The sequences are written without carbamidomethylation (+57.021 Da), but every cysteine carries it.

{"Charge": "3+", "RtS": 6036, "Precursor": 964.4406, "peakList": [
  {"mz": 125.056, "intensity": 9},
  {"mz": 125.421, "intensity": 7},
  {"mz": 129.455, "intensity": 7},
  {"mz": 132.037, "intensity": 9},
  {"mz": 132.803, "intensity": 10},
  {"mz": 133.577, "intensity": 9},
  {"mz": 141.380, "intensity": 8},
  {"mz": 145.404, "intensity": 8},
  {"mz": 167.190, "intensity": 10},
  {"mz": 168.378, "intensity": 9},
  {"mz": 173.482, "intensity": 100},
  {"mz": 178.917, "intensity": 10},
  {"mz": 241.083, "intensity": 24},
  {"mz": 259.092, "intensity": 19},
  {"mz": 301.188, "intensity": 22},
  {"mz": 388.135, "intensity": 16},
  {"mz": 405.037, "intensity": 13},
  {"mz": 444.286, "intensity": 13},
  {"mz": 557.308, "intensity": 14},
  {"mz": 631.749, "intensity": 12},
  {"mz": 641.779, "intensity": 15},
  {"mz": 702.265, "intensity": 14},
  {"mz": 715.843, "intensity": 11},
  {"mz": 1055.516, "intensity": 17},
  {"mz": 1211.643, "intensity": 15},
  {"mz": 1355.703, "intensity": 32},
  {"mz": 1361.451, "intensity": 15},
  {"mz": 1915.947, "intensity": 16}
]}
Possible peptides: {"(ac)-SEEEQGSGTTTGCGLPSIEQMLAANPGK": "60%"}
Annotated peaks:
1355.703 y13
241.083 b2-H2O
301.188 y3
259.092 b2
388.135 b3
702.265 b6
557.308 y6

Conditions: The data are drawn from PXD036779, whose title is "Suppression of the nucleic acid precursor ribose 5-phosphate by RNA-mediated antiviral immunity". Sample origin: Homo sapiens. Experimental condition: strain: HEK293 (PKR suppressed); material: cells; time: 48 h after transfection; extract: GFP-Trap pull-down, tryptic digest. Protease for the digest: trypsin. The instrument used was Orbitrap Fusion.